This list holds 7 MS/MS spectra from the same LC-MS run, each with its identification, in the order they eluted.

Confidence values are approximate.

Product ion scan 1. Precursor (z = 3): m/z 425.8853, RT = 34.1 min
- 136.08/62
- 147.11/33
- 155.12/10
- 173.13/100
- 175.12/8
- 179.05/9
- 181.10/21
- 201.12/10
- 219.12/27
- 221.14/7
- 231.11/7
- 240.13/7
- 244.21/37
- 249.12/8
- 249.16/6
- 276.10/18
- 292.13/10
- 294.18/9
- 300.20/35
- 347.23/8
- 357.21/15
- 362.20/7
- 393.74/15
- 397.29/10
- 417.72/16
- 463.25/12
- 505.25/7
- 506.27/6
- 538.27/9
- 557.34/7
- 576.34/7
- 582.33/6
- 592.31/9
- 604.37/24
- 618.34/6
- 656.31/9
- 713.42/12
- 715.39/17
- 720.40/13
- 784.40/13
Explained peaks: 147.11: y1, 656.31: y5, 784.40: y6, 538.27: y8++, 201.12: b2, 592.31: y5-CH4SO, 720.40: y6-CH4SO, 506.27: y8-CH4SO++, 173.13: a2, 136.08: Y immonium
Top candidate: SIYQKTFNM[Oxidation]K (prob. 90%)
PTMs: oxidation on M9 | Matched intensity: 40% | Residues whose order the peaks leave open: S1-I2, Y3-Q4, T6-M9

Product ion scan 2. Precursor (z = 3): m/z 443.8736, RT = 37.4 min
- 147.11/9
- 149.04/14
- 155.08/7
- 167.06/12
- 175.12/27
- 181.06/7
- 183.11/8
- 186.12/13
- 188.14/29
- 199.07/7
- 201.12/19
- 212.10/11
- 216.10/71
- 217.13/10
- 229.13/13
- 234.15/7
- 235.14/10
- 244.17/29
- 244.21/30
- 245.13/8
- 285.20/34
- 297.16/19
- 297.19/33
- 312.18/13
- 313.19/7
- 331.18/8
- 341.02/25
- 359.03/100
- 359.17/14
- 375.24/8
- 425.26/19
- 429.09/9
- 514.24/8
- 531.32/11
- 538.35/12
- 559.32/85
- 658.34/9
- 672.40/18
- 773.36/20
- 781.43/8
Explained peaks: 175.12: y1, 312.18: y2, 425.26: y3, 538.35: y4, 781.43: y6, 201.12: a2
Top candidate: LDC[Carbamidomethyl]C[Carbamidomethyl]NEIIHR (prob. 90%)
PTMs: carbamidomethylation on C3 and carbamidomethylation on C4 | Matched intensity: 12% | Taxon: Entamoeba histolytica | Residues whose order the peaks leave open: L1-C4, N5-E6

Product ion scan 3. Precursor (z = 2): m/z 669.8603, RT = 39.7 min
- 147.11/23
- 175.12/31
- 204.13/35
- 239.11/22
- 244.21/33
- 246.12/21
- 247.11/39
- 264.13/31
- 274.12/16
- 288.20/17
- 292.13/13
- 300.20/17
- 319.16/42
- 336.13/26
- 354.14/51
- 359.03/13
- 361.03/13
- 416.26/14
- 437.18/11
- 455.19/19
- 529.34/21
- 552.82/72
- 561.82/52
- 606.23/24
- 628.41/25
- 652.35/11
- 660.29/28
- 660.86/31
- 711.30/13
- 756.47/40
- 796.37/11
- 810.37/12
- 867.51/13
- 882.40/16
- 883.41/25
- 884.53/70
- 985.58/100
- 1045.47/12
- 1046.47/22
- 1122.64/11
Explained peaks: 175.12: y1, 288.20: y2, 416.26: y3, 529.34: y4, 628.41: y5, 756.47: y6, 884.53: y7, 985.58: y8, 1122.64: y9, 561.82: y9++, 354.14: b3, 455.19: b4, 292.13: b5++, 711.30: b6, 810.37: b7, 867.51: y7-NH3, 552.82: y9-H2O++, 336.13: b3-H2O, 437.18: b4-H2O, 660.86: prec-H2O++, 239.11: int(HT)
Top candidate: SEHTQQVLQLR (prob. 99%)
PTMs: none | Matched intensity: 61% | Taxon: Entamoeba histolytica | Residues whose order the peaks leave open: S1-E2

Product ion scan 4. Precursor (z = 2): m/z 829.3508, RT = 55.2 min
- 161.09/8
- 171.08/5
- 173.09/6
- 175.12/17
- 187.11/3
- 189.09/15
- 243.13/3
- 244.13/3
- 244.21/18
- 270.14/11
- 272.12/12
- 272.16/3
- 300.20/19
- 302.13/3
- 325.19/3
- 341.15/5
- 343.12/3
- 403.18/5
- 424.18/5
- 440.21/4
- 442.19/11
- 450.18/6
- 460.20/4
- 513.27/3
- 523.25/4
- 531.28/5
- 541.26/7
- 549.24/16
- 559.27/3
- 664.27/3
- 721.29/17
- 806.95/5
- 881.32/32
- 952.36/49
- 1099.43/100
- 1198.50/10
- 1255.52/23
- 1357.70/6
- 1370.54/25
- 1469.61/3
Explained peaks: 175.12: y1, 450.18: y3, 549.24: y4, 664.27: y5, 721.29: y6, 881.32: y7, 952.36: y8, 1099.43: y9, 1198.50: y10, 1255.52: y11, 1370.54: y12, 1469.61: y13, 189.09: b2, 403.18: b4, 460.20: b5, 559.27: b6, 171.08: b2-H2O, 270.14: b3-H2O, 442.19: b5-H2O, 541.26: b6-H2O, 161.09: a2, 531.28: a6, 187.11: int(SV), 272.12: int(VDG), 302.13: int(SVD)
Top candidate: TSVDGVFAC[Carbamidomethyl]GDVC[Carbamidomethyl]DR (prob. 99%)
PTMs: carbamidomethylation on C9 and carbamidomethylation on C13 | Matched intensity: 81% | Residues whose order the peaks leave open: T1-S2, C13-D14

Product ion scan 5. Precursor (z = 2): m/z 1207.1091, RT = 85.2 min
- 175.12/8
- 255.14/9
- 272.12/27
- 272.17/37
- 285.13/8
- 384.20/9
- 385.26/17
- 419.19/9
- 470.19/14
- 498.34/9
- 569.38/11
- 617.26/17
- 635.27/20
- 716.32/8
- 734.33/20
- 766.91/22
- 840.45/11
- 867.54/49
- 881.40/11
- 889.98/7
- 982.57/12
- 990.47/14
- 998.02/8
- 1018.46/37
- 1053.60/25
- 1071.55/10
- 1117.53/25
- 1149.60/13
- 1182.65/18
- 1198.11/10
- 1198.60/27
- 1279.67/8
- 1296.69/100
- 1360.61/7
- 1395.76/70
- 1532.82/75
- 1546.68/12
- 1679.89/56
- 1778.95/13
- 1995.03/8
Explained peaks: 175.12: y1, 272.17: y2, 385.26: y3, 498.34: y4, 569.38: y5, 867.54: y8, 982.57: y9, 1053.60: y10, 1182.65: y11, 1296.69: y12, 1395.76: y13, 1532.82: y14, 766.91: y14++, 1679.89: y15, 840.45: y15++, 1778.95: y16, 889.98: y16++, 1995.03: y18, 998.02: y18++, 1071.55: y19++, 1149.60: y21++, 272.12: b3, 419.19: b4, 635.27: b6, 734.33: b7, 881.40: b8, 1018.46: b9, 1117.53: b10, 1360.61: b12, 716.32: b13++, 1546.68: b14, 255.14: y2-NH3, 1279.67: y12-NH3, 617.26: b6-H2O, 990.47: a9, 1198.11: prec-H2O++, 1198.60: prec-NH3++, 285.13: int(FH), 384.20: int(VFH)
Top candidate: DGVFSEVFHVNEADANLALLPR (prob. 99%)
PTMs: none | Matched intensity: 98% | Taxon: Entamoeba histolytica | Residues whose order the peaks leave open: G2-V3, S5-E6, A15-L17

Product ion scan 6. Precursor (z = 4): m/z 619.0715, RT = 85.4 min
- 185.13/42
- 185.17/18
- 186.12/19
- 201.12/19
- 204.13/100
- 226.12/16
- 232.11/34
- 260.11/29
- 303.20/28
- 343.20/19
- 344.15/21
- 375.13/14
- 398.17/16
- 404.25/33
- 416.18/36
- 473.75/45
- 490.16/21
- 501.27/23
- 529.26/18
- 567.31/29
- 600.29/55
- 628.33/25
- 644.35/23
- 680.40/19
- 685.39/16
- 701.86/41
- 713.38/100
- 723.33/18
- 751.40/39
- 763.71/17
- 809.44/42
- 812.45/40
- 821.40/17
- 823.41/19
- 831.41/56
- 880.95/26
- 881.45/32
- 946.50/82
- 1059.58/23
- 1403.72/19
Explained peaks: 204.13: y2, 303.20: y3, 404.25: y4, 567.31: y5, 680.40: y6, 809.44: y7, 946.50: y8, 473.75: y8++, 1059.58: y9, 644.35: y11++, 701.86: y12++, 751.40: y13++, 501.27: y13+++, 831.41: y14++, 880.95: y15++, 763.71: y20+++, 185.13: b2, 600.29: b6, 713.38: b7, 812.45: b8, 186.12: y2-H2O, 685.39: a7, 201.12: int(TV), 232.11: int(VC[Carbamidomethyl]-CO), 260.11: int(VC[Carbamidomethyl]), 344.15: int(DDL), 375.13: int(C[Carbamidomethyl]VD), 416.18: int(GDKD), 490.16: int(C[Carbamidomethyl]VDD), 881.45: y15++ 13C
Top candidate: ALGDKDIVC[Carbamidomethyl]VDDLIHEIYTVGK (prob. 99%)
PTMs: carbamidomethylation on C9 | Matched intensity: 86% | Taxon: Entamoeba histolytica | Residues whose order the peaks leave open: A1-L2, G3-D6, D12-L13, G21-K22

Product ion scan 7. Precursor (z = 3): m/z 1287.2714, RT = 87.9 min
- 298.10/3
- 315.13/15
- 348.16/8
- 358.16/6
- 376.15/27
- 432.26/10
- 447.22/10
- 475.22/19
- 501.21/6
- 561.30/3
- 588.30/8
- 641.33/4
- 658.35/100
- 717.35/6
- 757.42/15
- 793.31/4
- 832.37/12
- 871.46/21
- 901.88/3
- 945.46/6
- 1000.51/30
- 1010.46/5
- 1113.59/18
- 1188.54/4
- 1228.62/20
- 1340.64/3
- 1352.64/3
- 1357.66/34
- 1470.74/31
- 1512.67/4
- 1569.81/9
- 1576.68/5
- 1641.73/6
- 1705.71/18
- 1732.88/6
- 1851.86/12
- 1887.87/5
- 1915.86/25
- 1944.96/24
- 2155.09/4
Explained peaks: 432.26: y4, 561.30: y5, 658.35: y6, 757.42: y7, 871.46: y8, 1000.51: y9, 1113.59: y10, 1228.62: y11, 1357.66: y12, 1470.74: y13, 1569.81: y14, 1732.88: y15, 1944.96: y17, 2155.09: y19, 315.13: b3, 501.21: b4, 793.31: b6, 1576.68: b13, 1705.71: b14, 901.88: b15++, 1915.86: b16, 641.33: y6-NH3, 1340.64: y12-NH3, 298.10: b3-NH3, 1512.67: b13-CH4SO, 1641.73: b14-CH4SO, 1851.86: b16-CH4SO, 1887.87: a16, 358.16: int(IED), 376.15: int(PDY), 447.22: int(IVM[Oxidation]S), 475.22: int(PDYV), 588.30: int(PDYVI), 717.35: int(PDYVIE)
Top candidate: ANEWYEIVM[Oxidation]SHAEEPIPDYVIEDIENVPEGISR (prob. 99%)
PTMs: oxidation on M9 | Matched intensity: 93% | Taxon: Entamoeba histolytica | Residues whose order the peaks leave open: A1-E3, Y5-E6, I7-E13, P17-D18, G30-R33

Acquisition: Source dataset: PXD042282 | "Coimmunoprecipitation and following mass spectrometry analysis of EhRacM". The biological source of the sample is Entamoeba histolytica HM-1:IMSS. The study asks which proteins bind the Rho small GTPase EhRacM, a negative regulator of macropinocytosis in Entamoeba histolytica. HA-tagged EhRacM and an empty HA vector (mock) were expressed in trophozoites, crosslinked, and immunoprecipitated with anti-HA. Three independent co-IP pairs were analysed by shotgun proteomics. Sample details: strain: HM-1:IMSS; material: trophozoites; genotype: empty vector (pEhEx-HA mock); treatment: DSP crosslinking; medium: BIS medium; extract: anti-HA co-immunoprecipitation eluate. Peptides were produced with trypsin as the protease. Spectrometer: Orbitrap Fusion Lumos.